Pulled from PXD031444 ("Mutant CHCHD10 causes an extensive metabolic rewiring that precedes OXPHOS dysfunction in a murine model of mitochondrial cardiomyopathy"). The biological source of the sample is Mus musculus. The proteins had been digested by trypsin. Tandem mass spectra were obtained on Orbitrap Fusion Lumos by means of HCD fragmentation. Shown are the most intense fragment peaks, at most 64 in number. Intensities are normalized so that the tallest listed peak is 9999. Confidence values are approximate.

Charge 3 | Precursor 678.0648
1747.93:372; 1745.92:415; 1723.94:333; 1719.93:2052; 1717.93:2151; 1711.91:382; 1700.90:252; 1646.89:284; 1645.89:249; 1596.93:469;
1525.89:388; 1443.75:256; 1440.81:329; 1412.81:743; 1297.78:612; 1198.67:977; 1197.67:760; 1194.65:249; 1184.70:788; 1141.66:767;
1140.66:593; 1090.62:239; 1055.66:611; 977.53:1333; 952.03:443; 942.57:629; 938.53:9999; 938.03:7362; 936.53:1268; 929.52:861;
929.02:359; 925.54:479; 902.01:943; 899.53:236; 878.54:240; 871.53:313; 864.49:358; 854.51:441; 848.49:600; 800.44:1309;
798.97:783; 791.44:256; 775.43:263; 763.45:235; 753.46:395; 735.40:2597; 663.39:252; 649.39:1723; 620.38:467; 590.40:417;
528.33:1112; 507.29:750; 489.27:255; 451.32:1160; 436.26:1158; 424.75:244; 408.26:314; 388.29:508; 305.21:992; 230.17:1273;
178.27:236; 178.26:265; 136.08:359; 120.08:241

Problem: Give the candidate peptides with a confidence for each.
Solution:
* [TMTpro]-MALDIEIATYRK[TMTpro], 99%

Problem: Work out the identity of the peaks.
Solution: imm. Y (136.08) | intact tag (305.21) | a1 (408.26) | b1 (436.26) | y1 (451.32) | b2 (507.29) | y6^2+ (528.33) | y2-NH3 (590.40) | b3 (620.38) | y8^2+ (649.39) | b4 (735.40) | y3-NH3 (753.46) | y10^2+ (763.45) | b11^2+ (791.44) | y11^2+ (798.97) | b5 (848.49) | y4-NH3 (854.51) | y4 (871.53) | y5-NH3 (925.54) | y5 (942.57) | b6 (977.53) | y6 (1055.66) | b7 (1090.62) | y7 (1184.70) | y8 (1297.78) | y9 (1412.81) | y10 (1525.89) | y11 (1596.93)

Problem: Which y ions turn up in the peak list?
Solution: y1, y4, y5, y6, y7, y8, y9, y10 and y11.

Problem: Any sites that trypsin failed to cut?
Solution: Cleavage did not occur after R11; the total is 1.

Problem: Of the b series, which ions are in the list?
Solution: b1, b2, b3, b4, b5, b6, b7 and b11.